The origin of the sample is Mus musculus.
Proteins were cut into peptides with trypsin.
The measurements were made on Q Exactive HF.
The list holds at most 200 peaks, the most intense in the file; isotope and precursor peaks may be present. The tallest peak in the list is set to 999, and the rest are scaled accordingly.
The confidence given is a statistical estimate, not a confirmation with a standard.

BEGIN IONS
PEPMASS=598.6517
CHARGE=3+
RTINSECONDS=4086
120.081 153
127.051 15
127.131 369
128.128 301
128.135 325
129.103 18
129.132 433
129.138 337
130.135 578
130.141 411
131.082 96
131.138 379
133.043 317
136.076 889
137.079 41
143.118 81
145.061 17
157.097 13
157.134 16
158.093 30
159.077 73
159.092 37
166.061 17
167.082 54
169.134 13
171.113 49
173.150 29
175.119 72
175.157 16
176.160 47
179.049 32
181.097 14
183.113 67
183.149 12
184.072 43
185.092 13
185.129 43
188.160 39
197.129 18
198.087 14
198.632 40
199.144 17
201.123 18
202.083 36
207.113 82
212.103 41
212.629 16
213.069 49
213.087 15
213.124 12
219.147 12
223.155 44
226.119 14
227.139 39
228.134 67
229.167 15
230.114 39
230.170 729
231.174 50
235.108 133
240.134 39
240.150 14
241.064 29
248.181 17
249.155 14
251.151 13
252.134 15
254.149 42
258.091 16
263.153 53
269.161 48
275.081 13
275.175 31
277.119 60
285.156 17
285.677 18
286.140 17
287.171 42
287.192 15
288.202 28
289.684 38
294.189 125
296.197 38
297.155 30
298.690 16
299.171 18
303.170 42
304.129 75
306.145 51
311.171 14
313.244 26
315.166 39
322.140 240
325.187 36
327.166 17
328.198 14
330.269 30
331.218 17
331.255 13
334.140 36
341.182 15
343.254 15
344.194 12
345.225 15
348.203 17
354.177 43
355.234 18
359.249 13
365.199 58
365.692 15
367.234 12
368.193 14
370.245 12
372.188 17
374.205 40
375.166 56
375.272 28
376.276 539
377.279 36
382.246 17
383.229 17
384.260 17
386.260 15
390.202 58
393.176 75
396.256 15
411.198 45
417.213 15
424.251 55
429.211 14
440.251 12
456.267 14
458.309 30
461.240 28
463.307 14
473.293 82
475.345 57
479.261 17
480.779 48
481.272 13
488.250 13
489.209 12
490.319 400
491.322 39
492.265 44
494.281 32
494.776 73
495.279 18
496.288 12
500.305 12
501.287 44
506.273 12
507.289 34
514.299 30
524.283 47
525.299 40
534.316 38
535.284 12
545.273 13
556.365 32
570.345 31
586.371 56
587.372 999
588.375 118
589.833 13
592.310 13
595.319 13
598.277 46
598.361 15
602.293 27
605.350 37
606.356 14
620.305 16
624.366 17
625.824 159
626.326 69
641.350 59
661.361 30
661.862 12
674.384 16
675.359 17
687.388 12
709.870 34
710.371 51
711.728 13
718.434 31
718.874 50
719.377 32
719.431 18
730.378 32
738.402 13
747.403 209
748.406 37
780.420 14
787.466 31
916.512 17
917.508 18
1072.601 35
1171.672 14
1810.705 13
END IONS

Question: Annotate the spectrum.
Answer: 376.276 y1 | 490.319 y2 | 587.372 y3 | 294.189 y3++ | 747.403 y4 | 374.205 y4++ | 917.508 y6 | 159.077 b2 | 322.140 b3 | 393.176 b4 | 620.305 b7 | 359.249 y1-NH3 | 473.293 y2-NH3 | 570.345 y3-NH3 | 285.677 y3-NH3++ | 730.378 y4-NH3 | 365.692 y4-NH3++ | 304.129 b3-H2O | 375.166 b4-H2O | 488.250 b5-H2O | 545.273 b6-H2O | 602.293 b7-H2O | 592.310 a7 | 127.051 int GS-H2O | 143.118 int LG-CO | 145.061 int GS | 157.134 int AL-CO | 171.113 int LG | 184.072 int GSG-H2O | 185.129 int AL | 202.083 int GSG | 207.113 int AY-CO | 212.103 int PN | 228.134 int LGG | 235.108 int AY | 258.091 int C[Carbamidomethyl]P | 285.156 int GGLG | 299.171 int ALGG | 306.145 int AYA | 315.166 int GLGS | 133.043 Imm-C(cam) | 136.076 Imm-Y | 230.170 tag ion | 127.131 reporter ion | 128.128 reporter ion | 128.135 reporter ion | 129.132 reporter ion | 129.138 reporter ion | 130.135 reporter ion | 130.141 reporter ion | 131.138 reporter ion | 137.079 Imm-Y iso1 | 231.174 tag ion iso1 | 377.279 y1 iso1 | 491.322 y2 iso1 | 588.375 y3 iso1 | 748.406 y4 iso1

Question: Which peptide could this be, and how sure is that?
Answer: SAYALGGLGSGIC[Carbamidomethyl]PNK[TMT6plex]
Match confidence: 99%
Runners-up: none in contention

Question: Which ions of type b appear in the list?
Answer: b2, b3, b4 and b7.

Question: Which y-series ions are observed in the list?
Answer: y1, y2, y3, y4 and y6.